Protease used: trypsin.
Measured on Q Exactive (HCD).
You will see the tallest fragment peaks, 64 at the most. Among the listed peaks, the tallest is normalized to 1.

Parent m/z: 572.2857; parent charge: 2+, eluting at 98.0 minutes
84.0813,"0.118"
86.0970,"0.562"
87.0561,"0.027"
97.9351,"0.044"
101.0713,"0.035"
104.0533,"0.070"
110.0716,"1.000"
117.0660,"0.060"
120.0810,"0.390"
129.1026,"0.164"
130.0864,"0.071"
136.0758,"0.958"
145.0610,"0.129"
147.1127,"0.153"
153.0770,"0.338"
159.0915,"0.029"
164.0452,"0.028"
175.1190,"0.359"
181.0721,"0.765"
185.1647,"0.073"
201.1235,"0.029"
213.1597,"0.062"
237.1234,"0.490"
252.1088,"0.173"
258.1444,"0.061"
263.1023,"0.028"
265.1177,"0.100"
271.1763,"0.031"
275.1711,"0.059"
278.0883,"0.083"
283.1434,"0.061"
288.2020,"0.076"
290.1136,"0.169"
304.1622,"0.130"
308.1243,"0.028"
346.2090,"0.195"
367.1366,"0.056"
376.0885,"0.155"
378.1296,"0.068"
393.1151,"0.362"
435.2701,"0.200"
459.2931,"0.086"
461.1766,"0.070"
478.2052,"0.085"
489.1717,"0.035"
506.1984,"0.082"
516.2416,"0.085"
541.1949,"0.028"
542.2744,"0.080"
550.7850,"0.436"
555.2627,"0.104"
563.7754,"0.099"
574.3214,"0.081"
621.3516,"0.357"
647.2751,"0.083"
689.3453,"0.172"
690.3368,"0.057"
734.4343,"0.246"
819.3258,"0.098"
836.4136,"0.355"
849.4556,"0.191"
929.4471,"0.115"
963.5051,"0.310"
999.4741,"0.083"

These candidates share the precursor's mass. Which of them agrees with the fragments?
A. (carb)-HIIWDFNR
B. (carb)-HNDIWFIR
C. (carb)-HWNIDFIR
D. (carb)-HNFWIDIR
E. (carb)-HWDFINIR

Answer: B

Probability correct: 0.90
Explained peaks:
y1 175.1190
y2 288.2020
y3 435.2701
y4 621.3516
y5 734.4343
y6 849.4556
y7 963.5051
b1 181.0721
y2-NH3 271.1763
b2-NH3 278.0883
b3-NH3 393.1151
b4-NH3 506.1984
a1 153.0770
p-NH3^2 563.7754
imm L/I 86.0970
imm N 87.0561
imm H 110.0716
imm F 120.0810
imm W 159.0915